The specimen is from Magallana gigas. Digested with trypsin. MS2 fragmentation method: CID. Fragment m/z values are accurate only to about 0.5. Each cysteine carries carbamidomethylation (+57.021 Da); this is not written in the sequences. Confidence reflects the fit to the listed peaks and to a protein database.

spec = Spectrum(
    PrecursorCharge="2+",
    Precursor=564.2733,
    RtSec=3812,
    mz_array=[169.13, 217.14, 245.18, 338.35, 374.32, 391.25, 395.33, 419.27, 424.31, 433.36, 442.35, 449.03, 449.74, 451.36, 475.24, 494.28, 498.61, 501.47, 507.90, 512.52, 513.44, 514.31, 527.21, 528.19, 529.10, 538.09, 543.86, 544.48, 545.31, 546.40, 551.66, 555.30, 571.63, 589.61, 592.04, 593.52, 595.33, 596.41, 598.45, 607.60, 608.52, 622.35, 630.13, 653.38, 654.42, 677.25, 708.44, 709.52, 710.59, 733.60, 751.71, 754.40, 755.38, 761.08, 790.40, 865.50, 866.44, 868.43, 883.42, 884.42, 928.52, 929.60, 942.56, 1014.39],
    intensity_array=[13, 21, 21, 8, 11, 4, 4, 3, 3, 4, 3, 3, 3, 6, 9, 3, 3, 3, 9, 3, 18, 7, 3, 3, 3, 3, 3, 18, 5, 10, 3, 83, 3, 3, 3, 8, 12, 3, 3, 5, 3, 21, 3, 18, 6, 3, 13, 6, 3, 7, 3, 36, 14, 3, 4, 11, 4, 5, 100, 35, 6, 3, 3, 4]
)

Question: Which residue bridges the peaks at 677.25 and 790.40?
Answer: The residue matching the gap of 113.15 is leucine or isoleucine (L/I), residue mass 113.08.

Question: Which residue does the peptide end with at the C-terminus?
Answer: R, arginine.

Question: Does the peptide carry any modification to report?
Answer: No.

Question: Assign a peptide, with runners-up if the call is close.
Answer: LMETSDIYR
Probability: 99%

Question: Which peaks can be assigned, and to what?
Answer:
- 338.35: y2
- 451.36: y3
- 653.38: y5
- 754.40: y6
- 883.42: y7
- 442.35: y7^2+
- 507.90: y8^2+
- 245.18: b2
- 374.32: b3
- 475.24: b4
- 677.25: b6
- 790.40: b7
- 865.50: y7-18
- 217.14: a2
- 555.30: prec-18^2+
- 654.42: y5 isotope
- 755.38: y6 isotope
- 884.42: y7 isotope

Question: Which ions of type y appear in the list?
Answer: y2, y3, y5, y6, y7 and y8.